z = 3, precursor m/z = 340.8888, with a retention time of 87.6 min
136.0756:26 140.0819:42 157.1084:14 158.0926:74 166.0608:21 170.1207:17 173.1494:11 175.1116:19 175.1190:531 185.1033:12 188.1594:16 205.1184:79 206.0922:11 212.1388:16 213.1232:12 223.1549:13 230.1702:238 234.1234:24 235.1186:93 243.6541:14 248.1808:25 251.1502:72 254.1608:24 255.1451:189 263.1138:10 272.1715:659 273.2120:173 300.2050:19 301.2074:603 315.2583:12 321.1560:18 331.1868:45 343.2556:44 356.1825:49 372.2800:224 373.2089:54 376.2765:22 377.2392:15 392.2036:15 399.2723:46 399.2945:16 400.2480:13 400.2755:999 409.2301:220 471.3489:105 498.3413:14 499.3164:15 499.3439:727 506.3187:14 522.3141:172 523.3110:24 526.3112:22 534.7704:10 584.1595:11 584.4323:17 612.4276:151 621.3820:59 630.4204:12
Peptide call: [TMT6plex]-AVVLHPR, 99%
Modified residues: a TMT 6/10/11-plex tag on the N-terminus
Formula: C44[13C]4H82N13[15N]O10
Theoretical neutral mass: 1019.6443 Da
Share of listed intensity explained: 88%
Bond coverage: 6 of 6
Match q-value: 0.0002
Taxon: Homo sapiens
Stretches of unproven order: none
Ions assigned:
- y1-H2O, 157.1084
- y1-NH3, 158.0926
- y1, 175.1190
- y3++, 205.1184
- internal-LH-CO, 223.1549
- intact tag, 230.1702
- internal-HP, 235.1186
- internal-LH, 251.1502
- y2-H2O, 254.1608
- y2-NH3, 255.1451
- y2, 272.1715
- a1, 273.2120
- b1, 301.2074
- a2, 372.2800
- y3-NH3, 392.2036
- b2, 400.2755
- y3, 409.2301
- a3, 471.3489
- b3, 499.3439
- y4, 522.3141
- a4, 584.4323
- b4, 612.4276
- y5, 621.3820

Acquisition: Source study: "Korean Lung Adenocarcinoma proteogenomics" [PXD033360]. Origin (species): Homo sapiens. Sample conditions: material: lung tissue; clinical group: never-smoker lung adenocarcinoma without EGFR or ALK alteration; extract: tryptic peptides, high-pH reversed-phase fraction, global proteome; fraction: 10. Peptides were generated by digestion with trypsin. Acquired on Q Exactive with HCD.